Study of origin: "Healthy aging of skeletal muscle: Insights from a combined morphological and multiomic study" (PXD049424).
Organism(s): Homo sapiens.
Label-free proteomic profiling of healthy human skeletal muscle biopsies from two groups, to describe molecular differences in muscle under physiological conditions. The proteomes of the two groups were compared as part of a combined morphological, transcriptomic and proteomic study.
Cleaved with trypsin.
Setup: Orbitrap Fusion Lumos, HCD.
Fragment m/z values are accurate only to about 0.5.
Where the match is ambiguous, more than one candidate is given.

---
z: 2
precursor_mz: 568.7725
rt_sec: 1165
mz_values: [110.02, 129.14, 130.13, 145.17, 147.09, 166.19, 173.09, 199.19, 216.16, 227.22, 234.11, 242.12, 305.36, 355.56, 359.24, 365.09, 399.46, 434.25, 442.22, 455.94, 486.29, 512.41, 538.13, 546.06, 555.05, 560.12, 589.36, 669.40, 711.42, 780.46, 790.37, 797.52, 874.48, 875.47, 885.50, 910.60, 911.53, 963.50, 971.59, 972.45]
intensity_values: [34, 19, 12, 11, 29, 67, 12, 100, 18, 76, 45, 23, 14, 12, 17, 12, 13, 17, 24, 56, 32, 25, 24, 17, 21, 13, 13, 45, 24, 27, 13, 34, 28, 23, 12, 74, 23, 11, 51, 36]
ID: (fo)-HPYYNSISK (90%)
Elemental formula: C52H73N13O16
Intensity explained: 39%
Source protein: Phosphoglycerate mutase 2 (PGAM2, P15259)
Organism: Homo sapiens
Residues whose order the peaks leave open: none
Identified fragments: 147.09 (y1 +K) | 234.11 (y2 +S) | 434.25 (y4 +SI) | 711.42 (y6 +YN) | 874.48 (y7 +Y) | 971.59 (y8 +P) | 486.29 (y8^2) | 166.19 (b1 +(fo)-H) | 589.36 (b4 +PYY) | 790.37 (b6 +NS) | 129.14 (y1-H2O) | 216.16 (y2-H2O) | 885.50 (b7-H2O) | 560.12 (precursor-H2O^2) | 110.02 (immonium H) | 972.45 (y8+i)